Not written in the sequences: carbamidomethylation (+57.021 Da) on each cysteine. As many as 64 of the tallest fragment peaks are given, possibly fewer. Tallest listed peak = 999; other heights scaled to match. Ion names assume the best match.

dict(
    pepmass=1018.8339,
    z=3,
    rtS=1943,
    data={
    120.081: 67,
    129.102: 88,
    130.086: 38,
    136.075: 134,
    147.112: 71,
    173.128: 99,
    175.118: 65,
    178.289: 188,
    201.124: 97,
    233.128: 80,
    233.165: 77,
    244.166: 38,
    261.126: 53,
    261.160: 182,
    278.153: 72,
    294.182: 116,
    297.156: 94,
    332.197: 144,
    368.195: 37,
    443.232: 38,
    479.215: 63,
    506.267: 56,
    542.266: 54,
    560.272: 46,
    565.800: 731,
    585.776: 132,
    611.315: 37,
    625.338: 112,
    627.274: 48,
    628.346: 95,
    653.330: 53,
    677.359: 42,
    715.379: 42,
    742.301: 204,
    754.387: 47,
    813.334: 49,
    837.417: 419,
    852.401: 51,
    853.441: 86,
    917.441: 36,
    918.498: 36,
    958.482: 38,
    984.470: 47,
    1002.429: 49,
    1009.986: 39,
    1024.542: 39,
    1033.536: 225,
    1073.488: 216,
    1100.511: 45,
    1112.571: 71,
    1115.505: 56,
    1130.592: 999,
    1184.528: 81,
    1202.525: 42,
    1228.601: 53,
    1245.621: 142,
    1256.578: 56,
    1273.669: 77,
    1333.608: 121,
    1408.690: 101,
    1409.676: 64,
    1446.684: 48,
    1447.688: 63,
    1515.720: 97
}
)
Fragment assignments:
- y10, 1130.592
- y10++, 565.800
- y7, 837.417
- y9, 1033.536
- b10, 1073.488
- b2, 261.160
- b3, 332.197
- y11, 1245.621
- Imm-Y, 136.075
- b12, 1333.608
- internal PPV, 294.182
- y5, 625.338
- y12, 1408.690
- internal LS-CO, 173.128
- b14-H2O, 1515.720
- internal LS, 201.124
- b6, 628.346
- internal PAQ, 297.156
- y1-H2O, 129.102
- a2, 233.165
- y2, 278.153
- y1, 147.112
- Imm-F, 120.081
- b13 M+1, 1447.688
- internal SIYD, 479.215
- internal PPVPDF, 653.330
- y11-NH3, 1228.601
- y2-NH3, 261.126
- internal PAQSQD, 627.274
- b13, 1446.684
- internal PDFTV, 560.272
- b7, 715.379
- y1-NH3, 130.086
- b6-NH3, 611.315
- internal APAQ, 368.195
Interpretation: LFAPAQSQDDPYLSIYDPPVPDFTVMK
Match confidence: 99%
Alternatives: n/a
Chemical formula: C142H208N30O43S
Monoisotopic mass: 3053.4732 Da
Mass error: +2.2 ppm
Explained intensity: 73%
Backbone bonds with an ion: 15 of 26
Protein match: Mannose-6-phosphate isomerase (Mpi, Q924M7)
Protein positions: 323-349

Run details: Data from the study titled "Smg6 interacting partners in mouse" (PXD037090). The sample material stems from Mus musculus. Recorded for this sample: material: chromatoid body from testis; genotype: Smg6 germ-cell conditional knockout (Ngn3-Cre); extract: DDX4 immunoprecipitation (chromatoid body isolation). Protein cleavage by trypsin. Fragmentation was carried out by HCD, with LTQ Orbitrap Elite as the instrument.